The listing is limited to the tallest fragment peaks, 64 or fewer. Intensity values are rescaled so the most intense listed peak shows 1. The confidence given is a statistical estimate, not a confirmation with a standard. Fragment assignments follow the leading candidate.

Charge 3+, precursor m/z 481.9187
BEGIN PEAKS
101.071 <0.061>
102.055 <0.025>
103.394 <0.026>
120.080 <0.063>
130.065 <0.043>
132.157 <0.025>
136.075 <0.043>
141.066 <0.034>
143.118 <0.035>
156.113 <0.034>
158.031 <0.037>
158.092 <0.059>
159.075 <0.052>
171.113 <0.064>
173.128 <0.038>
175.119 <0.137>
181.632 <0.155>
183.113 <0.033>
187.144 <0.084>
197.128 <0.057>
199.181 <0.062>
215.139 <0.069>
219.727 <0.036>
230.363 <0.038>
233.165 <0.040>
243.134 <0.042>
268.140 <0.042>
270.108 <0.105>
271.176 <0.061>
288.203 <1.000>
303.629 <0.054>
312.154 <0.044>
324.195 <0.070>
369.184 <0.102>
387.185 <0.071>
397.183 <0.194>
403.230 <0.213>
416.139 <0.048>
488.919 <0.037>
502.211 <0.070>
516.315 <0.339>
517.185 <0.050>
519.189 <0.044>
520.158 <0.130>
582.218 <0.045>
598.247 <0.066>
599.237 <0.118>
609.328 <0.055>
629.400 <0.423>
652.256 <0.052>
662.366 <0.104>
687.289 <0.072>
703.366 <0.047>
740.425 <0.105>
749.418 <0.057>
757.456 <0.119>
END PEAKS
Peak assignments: 175.119 (y1) | 288.203 (y2) | 403.230 (y3) | 516.315 (y4) | 629.400 (y5) | 757.456 (y6) | 171.113 (b2) | 387.185 (b4) | 502.211 (b5) | 687.289 (b7) | 158.092 (y1-NH3) | 271.176 (y2-NH3) | 740.425 (y6-NH3) | 598.247 (b6-H2O) | 599.237 (b6-NH3) | 143.118 (a2) | 141.066 (int(GT-H2O)) | 159.075 (int(GT)) | 416.139 (int(DDNA)) | 101.071 (immonium Q)
Putative peptide: LGTDDNAQLLDIR (very strong)
Modified residues: none
Mass error: -1.6 ppm
Matched intensity: 59%
Cleavages seen: 9 of 12
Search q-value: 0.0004
Order not fixed by the main ion series: L1-G2, T3-D4, N6-A7

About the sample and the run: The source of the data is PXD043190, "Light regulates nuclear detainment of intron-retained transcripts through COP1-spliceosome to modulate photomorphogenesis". The specimen is from Arabidopsis thaliana. Conditions of this sample: genotype: DCS3 overexpression (HA tag); treatment: immunoprecipitation bait DCS3 (HA tag). Proteins were digested with trypsin. Recorded with HCD fragmentation (instrument: Orbitrap Fusion).